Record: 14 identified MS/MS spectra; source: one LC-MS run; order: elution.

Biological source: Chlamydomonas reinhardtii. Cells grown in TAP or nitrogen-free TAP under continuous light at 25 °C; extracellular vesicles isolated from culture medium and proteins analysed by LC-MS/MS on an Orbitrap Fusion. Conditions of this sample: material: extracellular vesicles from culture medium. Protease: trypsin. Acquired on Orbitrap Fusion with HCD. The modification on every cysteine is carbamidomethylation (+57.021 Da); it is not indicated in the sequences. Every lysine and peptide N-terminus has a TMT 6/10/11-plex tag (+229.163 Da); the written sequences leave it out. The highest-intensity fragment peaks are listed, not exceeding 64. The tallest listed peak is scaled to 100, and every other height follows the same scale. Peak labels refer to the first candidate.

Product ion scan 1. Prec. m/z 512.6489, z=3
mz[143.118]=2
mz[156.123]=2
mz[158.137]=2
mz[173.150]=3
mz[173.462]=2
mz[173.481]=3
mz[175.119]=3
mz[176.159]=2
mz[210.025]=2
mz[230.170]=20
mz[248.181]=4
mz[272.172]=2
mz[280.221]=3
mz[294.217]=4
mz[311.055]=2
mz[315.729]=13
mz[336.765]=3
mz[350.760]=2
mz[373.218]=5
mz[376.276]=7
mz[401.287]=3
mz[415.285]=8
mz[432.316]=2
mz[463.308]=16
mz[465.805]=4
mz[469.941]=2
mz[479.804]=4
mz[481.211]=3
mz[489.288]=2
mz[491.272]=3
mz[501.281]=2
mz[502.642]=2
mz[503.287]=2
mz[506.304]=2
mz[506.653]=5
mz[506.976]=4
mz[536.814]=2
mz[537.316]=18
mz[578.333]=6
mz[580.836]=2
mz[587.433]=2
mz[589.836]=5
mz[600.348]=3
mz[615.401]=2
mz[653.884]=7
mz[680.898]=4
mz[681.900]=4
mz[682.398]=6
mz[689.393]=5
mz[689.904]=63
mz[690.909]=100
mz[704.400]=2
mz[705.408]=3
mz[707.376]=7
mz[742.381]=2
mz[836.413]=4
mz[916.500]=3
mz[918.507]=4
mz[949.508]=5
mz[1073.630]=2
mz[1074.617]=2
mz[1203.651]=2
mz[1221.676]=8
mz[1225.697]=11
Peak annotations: y1 (376.276); y2 (463.308); y3 (578.333); y4 (707.376); y5 (836.413); y6 (949.508); b1 (587.433); b1^2 (294.217); b2^2 (350.760); b3^2 (415.285); b4^2 (479.804); b5 (1073.630); b5^2 (537.316); b6^2 (580.836); precursor-18^3 (506.653); precursor-17^3 (506.976); whole tag (230.170)
Top candidate: KLEEDSK, 0.99
Modifications: only the fixed ones | Calculated mass: 1534.9175 Da | Precursor error: +4.8 ppm | Cleavages seen: 6 of 6 | Precursor neutral mass: 1534.925 Da | Order not fixed by the main ion series: none

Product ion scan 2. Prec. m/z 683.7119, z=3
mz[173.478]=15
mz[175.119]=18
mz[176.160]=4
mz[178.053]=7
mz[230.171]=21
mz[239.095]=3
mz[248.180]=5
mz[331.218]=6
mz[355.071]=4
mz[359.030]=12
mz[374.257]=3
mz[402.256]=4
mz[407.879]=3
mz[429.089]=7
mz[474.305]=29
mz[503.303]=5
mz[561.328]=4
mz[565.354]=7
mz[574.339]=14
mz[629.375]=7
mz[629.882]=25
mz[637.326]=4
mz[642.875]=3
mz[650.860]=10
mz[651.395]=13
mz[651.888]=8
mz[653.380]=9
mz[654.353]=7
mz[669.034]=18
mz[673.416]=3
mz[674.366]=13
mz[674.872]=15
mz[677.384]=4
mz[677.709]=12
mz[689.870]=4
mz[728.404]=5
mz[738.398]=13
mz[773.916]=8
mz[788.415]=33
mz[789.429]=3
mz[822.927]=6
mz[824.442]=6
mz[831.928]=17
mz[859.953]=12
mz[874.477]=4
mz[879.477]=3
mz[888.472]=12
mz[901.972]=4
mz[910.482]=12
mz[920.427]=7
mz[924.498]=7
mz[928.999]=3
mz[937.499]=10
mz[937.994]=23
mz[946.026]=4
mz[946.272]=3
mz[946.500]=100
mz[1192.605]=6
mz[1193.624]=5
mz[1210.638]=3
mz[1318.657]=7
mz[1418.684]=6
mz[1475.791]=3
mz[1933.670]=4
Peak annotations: y1 (175.119); y4 (474.305); y8 (920.427); y10^2 (689.870); y11 (1475.791); y11^2 (738.398); y12^2 (773.916); y13^2 (824.442); y14^2 (859.953); b1 (331.218); b2 (402.256); b3 (503.303); b4 (574.339); b7^2 (565.354); b11^2 (788.415); b12^2 (831.928); b13^2 (888.472); b5-18 (653.380); b12-18^2 (822.927); b14-18^2 (928.999); a2 (374.257); precursor-18^3 (677.709); whole tag (230.171)
Top candidate: TATAPTKGNCDSIVR, 0.99
Modifications: only the fixed ones | Calculated mass: 2048.1090 Da | Precursor error: +2.4 ppm | Cleavages seen: 10 of 14 | Precursor neutral mass: 2048.114 Da | Order not fixed by the main ion series: T6-K7, G8-D11

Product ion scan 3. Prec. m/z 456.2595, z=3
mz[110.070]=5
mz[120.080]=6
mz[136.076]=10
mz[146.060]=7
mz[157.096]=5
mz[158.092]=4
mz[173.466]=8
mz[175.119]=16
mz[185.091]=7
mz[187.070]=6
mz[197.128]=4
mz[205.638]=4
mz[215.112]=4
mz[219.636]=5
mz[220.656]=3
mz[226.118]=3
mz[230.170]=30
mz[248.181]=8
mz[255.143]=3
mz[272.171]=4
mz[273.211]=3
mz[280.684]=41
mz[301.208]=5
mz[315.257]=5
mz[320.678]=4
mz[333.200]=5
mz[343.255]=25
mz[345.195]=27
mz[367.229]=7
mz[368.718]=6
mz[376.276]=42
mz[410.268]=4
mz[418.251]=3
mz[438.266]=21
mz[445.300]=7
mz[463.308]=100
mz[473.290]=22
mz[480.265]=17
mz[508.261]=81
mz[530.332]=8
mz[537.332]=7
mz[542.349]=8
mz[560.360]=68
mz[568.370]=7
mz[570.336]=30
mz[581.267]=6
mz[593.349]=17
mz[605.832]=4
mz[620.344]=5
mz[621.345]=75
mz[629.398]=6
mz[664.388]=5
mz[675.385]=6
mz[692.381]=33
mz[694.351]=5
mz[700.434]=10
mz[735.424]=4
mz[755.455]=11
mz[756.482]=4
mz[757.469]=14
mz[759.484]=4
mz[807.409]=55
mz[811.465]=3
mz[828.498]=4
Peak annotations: y1 (376.276); y2 (463.308); y3 (560.360); y3^2 (280.684); y4 (675.385); b1 (345.195); b2 (508.261); b3 (621.345); b4 (692.381); b5 (807.409); y2-18 (445.300); y3-18 (542.349); y3-17^2 (272.171); a2 (480.265); a3 (593.349); a4 (664.388); int. PS-28 (157.096); int. PS (185.091); int. AD (187.070); imm Y (136.076); whole tag (230.170)
Top candidate: DYLADPSK, 0.99
Modifications: only the fixed ones | Calculated mass: 1365.7546 Da | Precursor error: +1.5 ppm | Cleavages seen: 7 of 7 | Protein match: 60S acidic ribosomal protein P0 (CHLRE_12g520500v5, A8J5Z0) | Precursor neutral mass: 1365.757 Da | Order not fixed by the main ion series: none

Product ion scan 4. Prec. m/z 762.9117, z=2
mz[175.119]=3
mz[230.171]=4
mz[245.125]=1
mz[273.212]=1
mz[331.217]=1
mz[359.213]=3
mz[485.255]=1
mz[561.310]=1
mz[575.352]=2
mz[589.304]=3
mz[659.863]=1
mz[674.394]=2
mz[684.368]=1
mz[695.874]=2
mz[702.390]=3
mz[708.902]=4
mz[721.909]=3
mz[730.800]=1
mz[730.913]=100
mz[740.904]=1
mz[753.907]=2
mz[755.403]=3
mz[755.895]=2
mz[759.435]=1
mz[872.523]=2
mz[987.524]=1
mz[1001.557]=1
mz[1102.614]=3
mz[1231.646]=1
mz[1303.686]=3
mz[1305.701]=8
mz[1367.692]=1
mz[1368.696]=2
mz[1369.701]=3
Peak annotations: y1 (175.119); y5 (575.352); b1 (359.213); b3 (589.304); b4 (702.390); y2-17 (245.125); y7-64 (759.435); y8-64 (872.523); y9-64 (1001.557); y10-64 (1102.614); b7-64 (987.524); a1 (331.217); a3 (561.310); a4 (674.394); precursor-64^2 (730.913); precursor-18^2 (753.907); whole tag (230.171)
Top candidate: ETELM[Oxidation]TTLVSR, 0.90
Modifications: oxidation on M5 | Calculated mass: 1523.8068 Da | Precursor error: +1.3 ppm | Cleavages seen: 5 of 10 | Protein match: EF-hand domain-containing protein (CHLRE_17g718900v5, A0A2K3CQ62) | Precursor neutral mass: 1523.809 Da | Order not fixed by the main ion series: T2-E3, M5-T6, T7-S10

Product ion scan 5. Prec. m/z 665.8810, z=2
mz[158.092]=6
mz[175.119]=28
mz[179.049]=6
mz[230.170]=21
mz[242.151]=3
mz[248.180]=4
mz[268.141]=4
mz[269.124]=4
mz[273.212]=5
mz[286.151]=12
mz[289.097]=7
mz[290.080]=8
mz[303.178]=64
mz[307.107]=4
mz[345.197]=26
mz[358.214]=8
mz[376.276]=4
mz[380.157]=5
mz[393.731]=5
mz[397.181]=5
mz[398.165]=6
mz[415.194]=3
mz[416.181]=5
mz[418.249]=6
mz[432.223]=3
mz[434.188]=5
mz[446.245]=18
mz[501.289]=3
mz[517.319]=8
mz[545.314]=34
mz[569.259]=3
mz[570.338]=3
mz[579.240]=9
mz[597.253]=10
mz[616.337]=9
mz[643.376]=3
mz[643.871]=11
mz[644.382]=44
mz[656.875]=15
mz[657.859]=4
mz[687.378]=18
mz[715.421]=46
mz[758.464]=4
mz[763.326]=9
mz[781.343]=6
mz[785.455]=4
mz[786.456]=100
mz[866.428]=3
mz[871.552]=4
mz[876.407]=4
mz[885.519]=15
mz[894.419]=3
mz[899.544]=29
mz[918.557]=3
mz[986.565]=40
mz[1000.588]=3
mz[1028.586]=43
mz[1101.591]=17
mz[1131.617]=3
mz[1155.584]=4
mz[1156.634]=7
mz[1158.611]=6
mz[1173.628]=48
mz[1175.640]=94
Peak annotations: y1 (175.119); y2 (303.178); y3 (432.223); y5 (616.337); y6 (687.378); y7^2 (393.731); y8 (885.519); y9 (986.565); b1 (345.197); b2 (446.245); b3 (545.314); b4 (644.382); b5 (715.421); b6 (786.456); b7 (899.544); b8 (1028.586); b9 (1156.634); y1-17 (158.092); y2-17 (286.151); y3-17 (415.194); a2 (418.249); a3 (517.319); a6 (758.464); a7 (871.552); a8 (1000.588); precursor-18^2 (656.875); int. VAA (242.151); whole tag (230.170)
Top candidate: DTVVAAIEQR, 0.99
Modifications: only the fixed ones | Calculated mass: 1329.7455 Da | Precursor error: +1.4 ppm | Cleavages seen: 9 of 9 | Protein match: Uncharacterized protein (CHLRE_10g432450v5, A0A2K3D9Y6) | Precursor neutral mass: 1329.747 Da | Order not fixed by the main ion series: none

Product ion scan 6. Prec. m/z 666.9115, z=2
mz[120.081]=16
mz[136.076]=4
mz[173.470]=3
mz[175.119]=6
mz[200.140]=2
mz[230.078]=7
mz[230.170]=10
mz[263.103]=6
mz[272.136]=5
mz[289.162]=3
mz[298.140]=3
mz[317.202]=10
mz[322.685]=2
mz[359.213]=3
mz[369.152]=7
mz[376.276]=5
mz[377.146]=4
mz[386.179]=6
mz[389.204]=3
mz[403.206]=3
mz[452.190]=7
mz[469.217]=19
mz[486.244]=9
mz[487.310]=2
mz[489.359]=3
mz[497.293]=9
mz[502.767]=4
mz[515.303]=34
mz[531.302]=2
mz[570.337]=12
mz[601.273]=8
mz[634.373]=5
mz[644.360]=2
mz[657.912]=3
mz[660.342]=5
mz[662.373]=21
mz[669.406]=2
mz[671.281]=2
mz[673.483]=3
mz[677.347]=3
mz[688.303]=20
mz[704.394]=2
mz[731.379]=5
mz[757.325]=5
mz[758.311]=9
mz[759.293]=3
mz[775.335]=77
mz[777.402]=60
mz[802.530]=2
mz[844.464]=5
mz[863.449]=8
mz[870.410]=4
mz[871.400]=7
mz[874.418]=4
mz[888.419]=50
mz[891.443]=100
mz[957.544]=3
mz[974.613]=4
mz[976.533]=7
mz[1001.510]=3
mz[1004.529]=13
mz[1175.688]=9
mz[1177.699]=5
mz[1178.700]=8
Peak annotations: y1 (376.276); y2 (489.359); y4 (673.483); y5 (802.530); y7 (974.613); b1 (359.213); b3 (531.302); b4 (660.342); b5 (731.379); b6 (844.464); b7 (957.544); precursor-18^2 (657.912); whole tag (230.170)
Top candidate: ETAEAILK, 0.90
Modifications: only the fixed ones | Calculated mass: 1331.8066 Da | Precursor error: +1.4 ppm | Cleavages seen: 6 of 7 | Protein match: Elongation factor EF-3 (CHLRE_14g615950v5, A0A2K3CXL2) | Precursor neutral mass: 1331.808 Da | Order not fixed by the main ion series: T2-A3

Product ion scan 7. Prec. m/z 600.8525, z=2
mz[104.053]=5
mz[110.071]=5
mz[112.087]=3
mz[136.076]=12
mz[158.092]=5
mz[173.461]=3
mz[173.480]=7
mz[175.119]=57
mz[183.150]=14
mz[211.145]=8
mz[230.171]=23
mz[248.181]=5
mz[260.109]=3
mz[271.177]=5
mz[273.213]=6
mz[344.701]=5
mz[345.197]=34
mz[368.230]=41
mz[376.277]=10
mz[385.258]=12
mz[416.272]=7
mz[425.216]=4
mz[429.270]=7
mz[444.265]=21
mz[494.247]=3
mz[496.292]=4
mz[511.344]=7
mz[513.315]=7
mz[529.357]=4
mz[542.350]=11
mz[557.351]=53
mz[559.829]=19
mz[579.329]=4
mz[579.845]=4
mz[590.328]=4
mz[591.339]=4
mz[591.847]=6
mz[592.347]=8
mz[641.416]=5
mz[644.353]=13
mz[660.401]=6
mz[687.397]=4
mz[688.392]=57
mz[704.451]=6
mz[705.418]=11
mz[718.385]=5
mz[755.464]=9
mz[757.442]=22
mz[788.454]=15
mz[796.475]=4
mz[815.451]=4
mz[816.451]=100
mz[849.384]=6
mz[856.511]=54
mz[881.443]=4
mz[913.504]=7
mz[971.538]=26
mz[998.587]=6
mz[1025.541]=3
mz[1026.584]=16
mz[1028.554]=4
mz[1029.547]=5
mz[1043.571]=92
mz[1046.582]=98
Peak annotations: y1 (175.119); y3 (385.258); y4 (513.315); y5 (644.353); y6 (757.442); y7 (856.511); b1 (345.197); b2 (444.265); b3 (557.351); b4 (688.392); b5 (816.451); b6 (913.504); b7 (1026.584); y1-17 (158.092); y2-17 (271.177); y3-17 (368.230); y4-17 (496.292); a2 (416.272); a3 (529.357); a4 (660.401); a5 (788.454); a7 (998.587); precursor-18^2 (591.847); precursor-17^2 (592.347); int. PI-28 (183.150); int. PI (211.145); int. MQ (260.109); imm M (104.053); imm R-17 (112.087); whole tag (230.171)
Top candidate: DVLMQPIR, 0.99
Modifications: only the fixed ones | Calculated mass: 1199.6899 Da | Precursor error: +0.4 ppm | Cleavages seen: 7 of 7 | Protein match: Uncharacterized protein (CHLRE_02g079300v5, A8IAJ1) | Precursor neutral mass: 1199.690 Da | Order not fixed by the main ion series: none

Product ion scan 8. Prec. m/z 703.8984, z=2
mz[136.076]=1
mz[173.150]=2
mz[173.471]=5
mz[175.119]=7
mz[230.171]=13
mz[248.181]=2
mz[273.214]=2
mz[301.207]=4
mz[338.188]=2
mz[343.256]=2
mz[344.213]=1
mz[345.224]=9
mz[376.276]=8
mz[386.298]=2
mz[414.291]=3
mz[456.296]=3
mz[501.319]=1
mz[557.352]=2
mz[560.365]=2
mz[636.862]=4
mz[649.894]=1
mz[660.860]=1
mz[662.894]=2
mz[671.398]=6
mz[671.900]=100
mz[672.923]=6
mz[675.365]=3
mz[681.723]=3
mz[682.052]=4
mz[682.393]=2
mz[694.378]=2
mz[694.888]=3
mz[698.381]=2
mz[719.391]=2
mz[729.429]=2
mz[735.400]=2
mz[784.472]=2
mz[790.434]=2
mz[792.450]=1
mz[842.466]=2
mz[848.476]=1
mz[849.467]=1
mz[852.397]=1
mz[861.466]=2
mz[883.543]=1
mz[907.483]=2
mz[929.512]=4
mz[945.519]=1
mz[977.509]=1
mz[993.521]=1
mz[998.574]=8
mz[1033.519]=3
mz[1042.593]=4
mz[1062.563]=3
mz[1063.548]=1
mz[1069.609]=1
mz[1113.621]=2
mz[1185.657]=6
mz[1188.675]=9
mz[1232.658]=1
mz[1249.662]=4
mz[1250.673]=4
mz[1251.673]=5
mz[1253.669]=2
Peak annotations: y1 (175.119); y3 (345.224); y9 (993.521); b1 (301.207); b2 (414.291); b3 (501.319); b5 (735.400); b6 (848.476); b8 (1062.563); b10 (1232.658); y10-64 (1042.593); b6-64 (784.472); b7-64 (883.543); b8-64 (998.574); b9-64 (1069.609); a1 (273.214); a2 (386.298); precursor-64^2 (671.900); precursor-18^2 (694.888); whole tag (230.171)
Top candidate: AISSM[Oxidation]LVDAVR, 0.90
Modifications: oxidation on M5 | Calculated mass: 1405.7802 Da | Precursor error: +1.5 ppm | Cleavages seen: 7 of 10 | Precursor neutral mass: 1405.782 Da | Order not fixed by the main ion series: S4-M5, V7-D8, A9-V10

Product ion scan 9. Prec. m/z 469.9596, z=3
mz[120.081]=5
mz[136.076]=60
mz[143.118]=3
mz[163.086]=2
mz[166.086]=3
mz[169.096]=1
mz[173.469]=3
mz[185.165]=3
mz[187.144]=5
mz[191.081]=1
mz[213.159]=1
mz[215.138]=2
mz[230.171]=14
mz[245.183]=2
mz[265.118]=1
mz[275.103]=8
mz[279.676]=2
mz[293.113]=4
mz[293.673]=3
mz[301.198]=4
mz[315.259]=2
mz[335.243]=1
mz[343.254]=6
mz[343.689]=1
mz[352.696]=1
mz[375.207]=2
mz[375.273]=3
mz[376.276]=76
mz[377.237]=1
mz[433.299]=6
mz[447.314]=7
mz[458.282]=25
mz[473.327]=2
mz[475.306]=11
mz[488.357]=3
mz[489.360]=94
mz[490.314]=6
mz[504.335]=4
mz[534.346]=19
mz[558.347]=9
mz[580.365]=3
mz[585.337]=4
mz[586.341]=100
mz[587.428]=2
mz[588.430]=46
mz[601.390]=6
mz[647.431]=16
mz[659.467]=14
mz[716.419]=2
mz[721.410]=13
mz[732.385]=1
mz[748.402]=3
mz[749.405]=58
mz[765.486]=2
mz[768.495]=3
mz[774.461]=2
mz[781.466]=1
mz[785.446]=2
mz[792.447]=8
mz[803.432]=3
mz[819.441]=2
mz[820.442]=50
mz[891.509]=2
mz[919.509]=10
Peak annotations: y1 (376.276); y2 (489.360); y2^2 (245.183); y3 (588.430); y4 (659.467); b1 (343.254); b2 (458.282); b3 (586.341); b4 (749.405); b5 (820.442); b6 (919.509); a1 (315.259); a3 (558.347); a4 (721.410); a5 (792.447); int. VL-28 (185.165); int. VL (213.159); imm Y (136.076); whole tag (230.171)
Top candidate: LDQYAVLK, 0.99
Modifications: only the fixed ones | Calculated mass: 1406.8539 Da | Precursor error: +2.2 ppm | Cleavages seen: 7 of 7 | Protein match: Large ribosomal subunit protein uL23c (CHLRE_06g282500v5, A8J239) | Precursor neutral mass: 1406.857 Da | Order not fixed by the main ion series: none

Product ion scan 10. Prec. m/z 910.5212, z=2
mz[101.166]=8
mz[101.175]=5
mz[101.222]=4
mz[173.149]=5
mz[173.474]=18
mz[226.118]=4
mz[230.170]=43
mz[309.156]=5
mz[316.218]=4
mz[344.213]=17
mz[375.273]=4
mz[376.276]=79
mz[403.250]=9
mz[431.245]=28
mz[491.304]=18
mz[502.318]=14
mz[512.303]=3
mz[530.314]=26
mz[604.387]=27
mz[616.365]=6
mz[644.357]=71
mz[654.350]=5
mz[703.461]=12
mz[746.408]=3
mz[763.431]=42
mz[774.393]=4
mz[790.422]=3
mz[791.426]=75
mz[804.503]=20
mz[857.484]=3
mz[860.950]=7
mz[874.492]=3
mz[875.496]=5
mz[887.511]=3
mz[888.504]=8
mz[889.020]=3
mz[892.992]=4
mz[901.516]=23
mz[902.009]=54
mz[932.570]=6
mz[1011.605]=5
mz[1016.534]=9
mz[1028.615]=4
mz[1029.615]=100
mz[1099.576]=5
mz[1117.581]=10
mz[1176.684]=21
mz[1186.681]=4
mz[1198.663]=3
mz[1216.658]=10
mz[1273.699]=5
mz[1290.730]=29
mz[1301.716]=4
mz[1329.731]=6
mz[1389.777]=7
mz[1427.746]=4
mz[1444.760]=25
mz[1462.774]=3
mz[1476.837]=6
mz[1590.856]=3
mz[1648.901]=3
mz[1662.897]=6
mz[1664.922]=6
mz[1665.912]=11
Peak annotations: y1 (376.276); y2 (491.304); y3 (604.387); y4 (703.461); y5 (804.503); y6 (932.570); y7 (1029.615); y8 (1176.684); y9 (1290.730); y10 (1389.777); y11 (1476.837); b1 (344.213); b2 (431.245); b3 (530.314); b4 (644.357); b5 (791.426); b7 (1016.534); b8 (1117.581); b9 (1216.658); b10 (1329.731); b11 (1444.760); y7-18 (1011.605); y9-17 (1273.699); b3-18 (512.303); b5-17 (774.393); b8-18 (1099.576); b11-17 (1427.746); a1 (316.218); a2 (403.250); a3 (502.318); a4 (616.365); a5 (763.431); precursor-18^2 (901.516); precursor-17^2 (902.009); int. PQ (226.118); int. PQTVLD (654.350); whole tag (230.170)
Top candidate: NSVNFPQTVLDK, 0.99
Modifications: only the fixed ones | Calculated mass: 1819.0245 Da | Precursor error: +1.8 ppm | Cleavages seen: 11 of 11 | Protein match: Phosphoglycerate dehydrogenase (CHLRE_07g344400v5, A0A2K3DKV5) | Precursor neutral mass: 1819.028 Da | Order not fixed by the main ion series: none

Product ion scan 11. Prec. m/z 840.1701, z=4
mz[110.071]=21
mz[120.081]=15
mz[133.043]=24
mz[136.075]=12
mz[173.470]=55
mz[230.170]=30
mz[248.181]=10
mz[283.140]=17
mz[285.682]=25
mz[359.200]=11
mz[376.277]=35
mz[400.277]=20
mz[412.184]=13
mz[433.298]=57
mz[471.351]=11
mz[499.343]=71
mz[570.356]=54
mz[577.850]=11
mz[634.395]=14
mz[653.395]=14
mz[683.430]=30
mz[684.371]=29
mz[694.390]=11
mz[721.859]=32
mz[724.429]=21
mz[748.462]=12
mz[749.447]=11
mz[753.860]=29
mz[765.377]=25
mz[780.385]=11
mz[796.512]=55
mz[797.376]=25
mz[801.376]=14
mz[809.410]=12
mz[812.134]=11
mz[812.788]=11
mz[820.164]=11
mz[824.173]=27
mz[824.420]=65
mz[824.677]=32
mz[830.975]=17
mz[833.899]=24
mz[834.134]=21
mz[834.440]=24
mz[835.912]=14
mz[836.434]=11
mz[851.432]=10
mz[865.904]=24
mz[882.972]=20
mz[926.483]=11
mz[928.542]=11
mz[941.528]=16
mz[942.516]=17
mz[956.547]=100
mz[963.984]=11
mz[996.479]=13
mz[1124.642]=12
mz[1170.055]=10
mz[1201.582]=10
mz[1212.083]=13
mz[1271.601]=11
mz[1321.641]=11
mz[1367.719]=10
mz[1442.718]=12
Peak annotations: y1 (376.277); y2 (433.298); y3 (570.356); y3^2 (285.682); y4^2 (359.200); y11^2 (753.860); y12^2 (797.376); y13^2 (865.904); y19^2 (1201.582); y19^3 (801.376); b2 (400.277); b3 (499.343); b5 (683.430); b6 (796.512); b7 (956.547); b9 (1124.642); b11 (1367.719); b14^2 (882.972); b15^2 (926.483); b20^2 (1212.083); y4-64 (653.395); y5-64 (724.429); y11-64^2 (721.859); y12-64^2 (765.377); y13-64^2 (833.899); a3 (471.351); precursor-64^4 (824.173); precursor-17^4 (835.912); int. PAN (283.140); int. PANE (412.184); imm H (110.071); imm F (120.081); imm C(cam) (133.043); whole tag (230.170); precursor-64^4 M+1 (824.420); precursor-64^4 M+2 (824.677)
Top candidate: GLVPSLCPANEFLHSPNACEFAM[Oxidation]HGK, 0.99
Modifications: oxidation on M23 | Calculated mass: 3356.6510 Da | Precursor error: +0.1 ppm | Cleavages seen: 15 of 25 | Precursor neutral mass: 3356.651 Da | Order not fixed by the main ion series: G1-L2, P4-S5, P8-A9, N10-E11, F12-L13, P16-E20, F21-A22

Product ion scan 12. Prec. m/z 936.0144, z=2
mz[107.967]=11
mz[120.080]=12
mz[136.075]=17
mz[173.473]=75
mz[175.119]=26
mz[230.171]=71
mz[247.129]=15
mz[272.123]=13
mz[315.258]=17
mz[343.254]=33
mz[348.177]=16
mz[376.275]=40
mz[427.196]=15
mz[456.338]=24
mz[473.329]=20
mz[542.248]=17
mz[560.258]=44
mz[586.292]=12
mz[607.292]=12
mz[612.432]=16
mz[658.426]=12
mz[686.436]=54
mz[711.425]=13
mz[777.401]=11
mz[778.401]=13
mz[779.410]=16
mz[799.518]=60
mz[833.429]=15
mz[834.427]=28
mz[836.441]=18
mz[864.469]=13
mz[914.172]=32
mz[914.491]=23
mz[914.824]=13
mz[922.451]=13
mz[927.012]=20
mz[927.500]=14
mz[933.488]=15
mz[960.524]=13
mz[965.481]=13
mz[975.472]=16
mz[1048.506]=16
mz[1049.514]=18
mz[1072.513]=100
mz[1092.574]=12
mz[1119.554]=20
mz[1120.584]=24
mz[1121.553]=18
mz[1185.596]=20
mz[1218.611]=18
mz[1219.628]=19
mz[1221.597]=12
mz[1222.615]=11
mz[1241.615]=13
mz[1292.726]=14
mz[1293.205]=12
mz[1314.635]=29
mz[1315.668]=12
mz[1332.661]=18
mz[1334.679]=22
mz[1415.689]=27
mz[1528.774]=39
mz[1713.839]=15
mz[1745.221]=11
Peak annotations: y1 (175.119); y6 (586.292); y10 (975.472); y11 (1072.513); y12 (1185.596); y13 (1314.635); y14 (1415.689); y15 (1528.774); b1 (343.254); b2 (456.338); b4 (686.436); b5 (799.518); y4-17 (427.196); a1 (315.258); precursor-18^2 (927.012); precursor-17^2 (927.500); imm F (120.080); whole tag (230.171)
Top candidate: LLTELPGFNAAAPGDR, 0.99
Modifications: only the fixed ones | Calculated mass: 1870.0152 Da | Precursor error: -0.5 ppm | Cleavages seen: 8 of 15 | Protein match: Importin N-terminal domain-containing protein (CHLRE_16g685901v5, A0A2K3CUQ9) | Precursor neutral mass: 1870.014 Da | Order not fixed by the main ion series: G7-A10, A11-D15

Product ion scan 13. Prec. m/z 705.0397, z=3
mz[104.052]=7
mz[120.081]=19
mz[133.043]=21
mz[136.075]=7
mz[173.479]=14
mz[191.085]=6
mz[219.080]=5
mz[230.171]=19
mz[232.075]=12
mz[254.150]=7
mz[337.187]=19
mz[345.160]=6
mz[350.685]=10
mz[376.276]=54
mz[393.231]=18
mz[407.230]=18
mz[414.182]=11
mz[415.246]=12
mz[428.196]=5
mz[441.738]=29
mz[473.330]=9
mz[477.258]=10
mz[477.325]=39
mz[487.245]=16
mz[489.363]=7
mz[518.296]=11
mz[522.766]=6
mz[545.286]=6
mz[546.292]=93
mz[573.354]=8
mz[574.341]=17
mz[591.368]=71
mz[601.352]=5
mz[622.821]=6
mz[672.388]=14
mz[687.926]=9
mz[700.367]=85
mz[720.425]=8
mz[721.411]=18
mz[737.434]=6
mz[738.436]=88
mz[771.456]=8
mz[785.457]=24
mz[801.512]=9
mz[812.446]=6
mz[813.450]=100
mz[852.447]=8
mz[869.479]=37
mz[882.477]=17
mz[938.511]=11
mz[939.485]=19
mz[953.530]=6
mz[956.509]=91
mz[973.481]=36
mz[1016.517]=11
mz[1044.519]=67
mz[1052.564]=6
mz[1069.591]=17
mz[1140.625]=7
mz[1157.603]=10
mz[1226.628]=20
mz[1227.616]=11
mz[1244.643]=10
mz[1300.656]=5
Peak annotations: y1 (376.276); y2 (477.325); y3 (591.368); y4 (738.436); y5 (869.479); y6 (956.509); y7 (1069.591); y8 (1140.625); y9 (1300.656); b2 (415.246); b3 (546.292); b5 (700.367); b6 (813.450); b7 (973.481); b8 (1044.519); b9 (1157.603); b10 (1244.643); y3-18 (573.354); y3-17 (574.341); y4-18 (720.425); y4-17 (721.411); y5-17 (852.447); y6-17 (939.485); y7-17 (1052.564); b10-18 (1226.628); b10-17 (1227.616); a3 (518.296); a6 (785.457); a8 (1016.517); int. SM-28 (191.085); int. SM (219.080); int. CA (232.075); int. ICA (345.160); int. QMPG (414.182); int. PGIC (428.196); imm M (104.052); imm F (120.081); imm C(cam) (133.043); whole tag (230.171)
Top candidate: GQMPGICAISMFNTK, 0.99
Modifications: only the fixed ones | Calculated mass: 2112.0936 Da | Precursor error: +1.8 ppm | Cleavages seen: 12 of 14 | Precursor neutral mass: 2112.097 Da | Order not fixed by the main ion series: G1-Q2, P4-G5

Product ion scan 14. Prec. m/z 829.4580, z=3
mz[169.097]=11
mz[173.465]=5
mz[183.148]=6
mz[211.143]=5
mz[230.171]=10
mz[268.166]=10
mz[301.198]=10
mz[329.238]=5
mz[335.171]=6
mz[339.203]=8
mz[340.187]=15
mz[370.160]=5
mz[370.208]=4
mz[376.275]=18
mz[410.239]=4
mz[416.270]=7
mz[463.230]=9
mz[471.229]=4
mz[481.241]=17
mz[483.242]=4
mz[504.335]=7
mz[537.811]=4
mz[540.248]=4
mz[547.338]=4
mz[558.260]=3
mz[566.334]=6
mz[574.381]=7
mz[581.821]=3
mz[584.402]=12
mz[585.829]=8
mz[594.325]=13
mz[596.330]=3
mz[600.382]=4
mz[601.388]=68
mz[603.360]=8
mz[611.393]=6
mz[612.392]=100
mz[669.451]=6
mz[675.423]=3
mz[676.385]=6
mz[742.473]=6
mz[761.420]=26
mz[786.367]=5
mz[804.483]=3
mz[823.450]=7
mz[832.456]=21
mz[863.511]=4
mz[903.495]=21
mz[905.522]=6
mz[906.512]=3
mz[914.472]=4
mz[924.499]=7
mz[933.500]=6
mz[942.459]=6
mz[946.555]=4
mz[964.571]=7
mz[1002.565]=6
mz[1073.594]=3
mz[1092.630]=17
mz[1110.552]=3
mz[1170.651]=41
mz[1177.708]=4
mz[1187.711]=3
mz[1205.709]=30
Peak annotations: y1 (376.275); y3 (547.338); y4 (676.385); y5 (823.450); y6 (924.499); b6 (742.473); b7 (905.522); whole tag (230.171)
Top candidate: AGLASLYQESSLLTFEGNK, 0.90
Modifications: only the fixed ones | Calculated mass: 2485.3470 Da | Precursor error: +2.1 ppm | Cleavages seen: 7 of 18 | Protein match: Uncharacterized protein (CHLRE_07g316000v5, A8I6D1) | Precursor neutral mass: 2485.352 Da | Order not fixed by the main ion series: A1-L6, Q8-L13, G17-N18